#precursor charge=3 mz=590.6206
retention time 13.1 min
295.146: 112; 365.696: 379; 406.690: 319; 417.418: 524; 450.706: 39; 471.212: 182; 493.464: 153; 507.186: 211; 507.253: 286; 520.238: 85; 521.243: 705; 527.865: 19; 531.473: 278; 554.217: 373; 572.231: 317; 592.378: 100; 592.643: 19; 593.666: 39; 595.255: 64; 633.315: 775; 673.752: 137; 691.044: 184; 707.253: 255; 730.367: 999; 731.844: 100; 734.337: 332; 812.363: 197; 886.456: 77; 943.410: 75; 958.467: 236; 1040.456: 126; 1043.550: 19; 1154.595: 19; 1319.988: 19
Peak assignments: 365.696 = y6^2 | 406.690 = b7^2 | 471.212 = b8^2 | 520.238 = y4 | 633.315 = y5 | 730.367 = y6 | 812.363 = b7 | 958.467 = y8 | 1040.456 = b9
Possible identities:
#1 SRHENTSQ[+0.9840]VPLQ[+0.9840]ESR | 0.60
Precursor neutral mass: 1768.840 Da

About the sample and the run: The enzyme used for digestion was trypsin. The mass spectrometer was Q Exactive.